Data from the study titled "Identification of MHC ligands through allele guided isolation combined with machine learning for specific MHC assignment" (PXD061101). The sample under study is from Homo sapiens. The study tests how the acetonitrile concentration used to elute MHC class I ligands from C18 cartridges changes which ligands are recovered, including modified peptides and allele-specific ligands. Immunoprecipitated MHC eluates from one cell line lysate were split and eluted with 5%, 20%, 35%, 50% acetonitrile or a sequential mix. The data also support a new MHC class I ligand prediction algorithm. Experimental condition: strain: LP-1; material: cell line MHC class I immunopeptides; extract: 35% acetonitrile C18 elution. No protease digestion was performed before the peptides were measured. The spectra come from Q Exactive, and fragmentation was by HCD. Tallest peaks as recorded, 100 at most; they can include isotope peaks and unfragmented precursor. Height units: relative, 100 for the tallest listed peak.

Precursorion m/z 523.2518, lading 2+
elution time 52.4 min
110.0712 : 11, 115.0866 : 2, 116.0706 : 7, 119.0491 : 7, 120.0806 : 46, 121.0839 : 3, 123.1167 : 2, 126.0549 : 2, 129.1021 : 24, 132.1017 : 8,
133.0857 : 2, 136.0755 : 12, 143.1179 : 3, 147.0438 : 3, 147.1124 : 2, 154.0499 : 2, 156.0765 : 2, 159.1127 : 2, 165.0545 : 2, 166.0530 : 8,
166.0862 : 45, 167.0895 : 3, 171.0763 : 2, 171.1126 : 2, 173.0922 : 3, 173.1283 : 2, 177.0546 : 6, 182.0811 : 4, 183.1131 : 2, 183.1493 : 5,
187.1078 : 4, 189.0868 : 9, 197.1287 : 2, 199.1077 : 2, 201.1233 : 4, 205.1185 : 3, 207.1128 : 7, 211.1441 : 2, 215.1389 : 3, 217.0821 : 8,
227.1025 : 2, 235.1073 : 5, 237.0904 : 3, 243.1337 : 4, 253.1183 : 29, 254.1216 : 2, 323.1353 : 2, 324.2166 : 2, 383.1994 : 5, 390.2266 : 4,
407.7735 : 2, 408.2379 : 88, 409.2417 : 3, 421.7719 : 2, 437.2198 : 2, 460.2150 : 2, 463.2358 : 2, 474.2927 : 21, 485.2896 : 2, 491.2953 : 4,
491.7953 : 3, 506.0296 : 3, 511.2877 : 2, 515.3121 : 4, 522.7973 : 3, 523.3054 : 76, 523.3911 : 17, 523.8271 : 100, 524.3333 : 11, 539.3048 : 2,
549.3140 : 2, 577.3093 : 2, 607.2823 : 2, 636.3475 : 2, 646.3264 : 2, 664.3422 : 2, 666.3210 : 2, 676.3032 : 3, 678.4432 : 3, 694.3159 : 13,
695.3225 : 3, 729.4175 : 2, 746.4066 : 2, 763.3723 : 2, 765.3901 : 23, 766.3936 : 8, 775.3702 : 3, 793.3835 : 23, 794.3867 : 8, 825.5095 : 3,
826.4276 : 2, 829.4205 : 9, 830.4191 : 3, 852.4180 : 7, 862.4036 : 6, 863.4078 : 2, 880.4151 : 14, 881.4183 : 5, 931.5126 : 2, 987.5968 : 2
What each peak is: 120.08 imm(F), 121.08 imm(F) M+1, 166.09 y1, 167.09 y1 M+1, 189.09 a2, 217.08 b2, 235.11 y2-H2O, 253.12 y2, 254.12 y2 M+1, 460.22 b4, 607.28 b5, 666.32 a6, 676.30 b6-H2O, 694.32 b6, 695.32 b6 M+1, 765.39 a7, 766.39 a7 M+1, 775.37 b7-H2O, 793.38 b7, 794.39 b7 M+1, 829.42 y7, 830.42 y7 M+1, 852.42 a8, 862.40 b8-H2O, 863.41 b8-H2O M+1, 880.42 b8, 881.42 b8 M+1
Hits:
- SESRFSVSF, probability 99%
Mods: none; Elemental formula: C46H68N12O16; Cleavages seen: 6 of 8; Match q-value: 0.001; Protein match: Mediator of RNA polymerase II transcription subunit 1 (MED1, Q15648); Species: Homo sapiens; Measured neutral mass: 1044.489 Da; Stretches of unproven order: S1-E2, S3-R4